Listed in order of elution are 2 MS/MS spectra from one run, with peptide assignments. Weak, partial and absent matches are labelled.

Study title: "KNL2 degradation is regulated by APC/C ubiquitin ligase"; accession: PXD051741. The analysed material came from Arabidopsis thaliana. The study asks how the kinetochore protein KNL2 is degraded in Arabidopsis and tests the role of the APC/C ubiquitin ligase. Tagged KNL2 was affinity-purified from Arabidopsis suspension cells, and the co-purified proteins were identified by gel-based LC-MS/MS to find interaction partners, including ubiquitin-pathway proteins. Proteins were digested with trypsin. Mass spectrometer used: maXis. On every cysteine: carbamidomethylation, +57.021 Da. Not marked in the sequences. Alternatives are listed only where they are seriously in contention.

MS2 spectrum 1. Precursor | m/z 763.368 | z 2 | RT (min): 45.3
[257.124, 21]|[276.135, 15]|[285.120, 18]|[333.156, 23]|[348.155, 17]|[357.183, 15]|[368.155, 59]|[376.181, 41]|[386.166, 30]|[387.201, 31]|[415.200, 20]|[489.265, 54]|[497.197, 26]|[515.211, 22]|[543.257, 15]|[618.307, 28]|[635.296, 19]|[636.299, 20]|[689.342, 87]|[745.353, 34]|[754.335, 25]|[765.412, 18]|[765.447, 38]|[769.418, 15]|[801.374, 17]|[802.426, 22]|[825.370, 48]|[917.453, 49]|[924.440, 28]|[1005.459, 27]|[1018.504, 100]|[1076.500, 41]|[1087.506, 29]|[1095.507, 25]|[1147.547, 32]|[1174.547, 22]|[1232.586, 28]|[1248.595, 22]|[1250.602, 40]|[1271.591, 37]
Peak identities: -
Best hit: no reliable match

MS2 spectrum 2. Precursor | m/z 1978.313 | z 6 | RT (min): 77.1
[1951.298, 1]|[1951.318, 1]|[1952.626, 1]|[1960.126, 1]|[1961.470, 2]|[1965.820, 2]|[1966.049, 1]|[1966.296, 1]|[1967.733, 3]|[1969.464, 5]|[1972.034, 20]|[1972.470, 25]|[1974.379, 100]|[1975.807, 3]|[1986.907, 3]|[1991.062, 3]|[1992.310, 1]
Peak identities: -
Best hit: no reliable match